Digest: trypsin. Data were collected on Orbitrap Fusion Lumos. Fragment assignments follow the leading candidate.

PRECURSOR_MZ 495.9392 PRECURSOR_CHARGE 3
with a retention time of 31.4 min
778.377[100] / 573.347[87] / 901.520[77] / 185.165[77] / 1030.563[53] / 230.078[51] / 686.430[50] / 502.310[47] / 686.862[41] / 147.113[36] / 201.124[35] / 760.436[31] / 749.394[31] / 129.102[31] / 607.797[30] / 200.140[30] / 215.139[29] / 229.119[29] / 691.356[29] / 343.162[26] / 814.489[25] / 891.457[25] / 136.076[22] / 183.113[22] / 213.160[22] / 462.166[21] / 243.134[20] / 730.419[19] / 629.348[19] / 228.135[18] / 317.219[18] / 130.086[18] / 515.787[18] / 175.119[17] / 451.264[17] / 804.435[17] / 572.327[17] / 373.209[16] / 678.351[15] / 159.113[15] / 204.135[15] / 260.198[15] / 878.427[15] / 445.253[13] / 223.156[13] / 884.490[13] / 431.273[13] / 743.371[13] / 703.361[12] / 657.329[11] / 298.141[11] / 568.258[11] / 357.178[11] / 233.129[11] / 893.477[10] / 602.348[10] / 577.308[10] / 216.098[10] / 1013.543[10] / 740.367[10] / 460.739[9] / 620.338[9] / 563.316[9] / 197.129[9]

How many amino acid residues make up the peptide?
The peptide has 13 residues.

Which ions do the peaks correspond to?
175.119 [y1] | 573.347 [y4] | 686.430 [y5] | 814.489 [y6] | 1030.563 [y8] | 515.787 [y8²⁺] | 572.327 [y9²⁺] | 629.348 [y11²⁺] | 229.119 [b2] | 343.162 [b4] | 1013.543 [y8-NH3] | 620.338 [y11-H2O²⁺] | 201.124 [a2] | 228.135 [internal GGL]

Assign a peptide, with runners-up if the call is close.
EVGGLSEQIRELR
Probability: 0.85
Competing matches: EVGGLESQIRELR (confidence 0.10)

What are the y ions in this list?
y1, y4, y5, y6, y8, y9 and y11.

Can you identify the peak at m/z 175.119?
The annotation at m/z 175.119 is y1, which stands for the last residue (R), charge 1+.

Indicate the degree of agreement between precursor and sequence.
The calculated m/z is 495.9388, so the error is +0.7 ppm.

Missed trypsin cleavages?
The enzyme failed to cut after R10, giving a count of 1.